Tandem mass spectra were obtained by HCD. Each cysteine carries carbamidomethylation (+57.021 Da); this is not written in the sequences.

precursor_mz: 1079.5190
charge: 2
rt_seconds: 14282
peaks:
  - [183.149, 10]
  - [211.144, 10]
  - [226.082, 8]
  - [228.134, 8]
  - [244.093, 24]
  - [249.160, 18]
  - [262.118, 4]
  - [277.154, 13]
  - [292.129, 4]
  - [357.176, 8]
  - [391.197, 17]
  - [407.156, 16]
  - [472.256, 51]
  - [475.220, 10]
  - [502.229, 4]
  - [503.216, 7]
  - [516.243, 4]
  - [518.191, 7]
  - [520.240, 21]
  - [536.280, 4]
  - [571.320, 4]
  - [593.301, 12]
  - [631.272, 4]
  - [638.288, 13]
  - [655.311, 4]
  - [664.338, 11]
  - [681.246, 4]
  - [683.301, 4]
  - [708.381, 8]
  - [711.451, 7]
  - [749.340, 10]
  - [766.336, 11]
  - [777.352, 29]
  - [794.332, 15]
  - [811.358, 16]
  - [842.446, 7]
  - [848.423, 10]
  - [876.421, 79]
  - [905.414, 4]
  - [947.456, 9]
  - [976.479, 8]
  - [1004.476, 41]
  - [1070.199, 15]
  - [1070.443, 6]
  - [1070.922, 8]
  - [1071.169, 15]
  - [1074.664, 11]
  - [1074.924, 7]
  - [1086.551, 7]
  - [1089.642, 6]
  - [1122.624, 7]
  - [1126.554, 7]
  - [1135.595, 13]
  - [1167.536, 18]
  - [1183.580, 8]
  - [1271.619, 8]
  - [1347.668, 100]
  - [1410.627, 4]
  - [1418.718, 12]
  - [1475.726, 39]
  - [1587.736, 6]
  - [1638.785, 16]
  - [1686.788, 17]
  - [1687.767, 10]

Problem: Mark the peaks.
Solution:
- y13, 1347.67
- y4, 472.26
- y15, 1475.73
- internal-NE, 244.09
- b4, 520.24
- a2, 249.16
- b3, 391.20
- b16, 1686.79
- internal-NEY, 407.16
- y16, 1638.79
- b7, 811.36
- b7-NH3, 794.33
- b2, 277.15
- y11, 1135.60
- y14, 1418.72
- internal-PL-CO, 183.15
- internal-PL, 211.14
- y6, 708.38
- internal-NE-H2O, 226.08
- internal-LNE, 357.18
- internal-LN, 228.13
- b4-NH3, 503.22
- internal-YGA, 292.13
- y2, 262.12
- a5, 655.31
- y5, 571.32
- b5, 683.30
- b4-H2O, 502.23

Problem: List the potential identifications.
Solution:
- YLNEYGAPDAGGLEHVPLGW, probability 99%

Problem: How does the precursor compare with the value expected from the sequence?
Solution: The mass error is +3.1 ppm, as the calculated m/z is 1079.5156.

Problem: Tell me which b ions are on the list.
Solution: b2, b3, b4, b5, b7 and b16.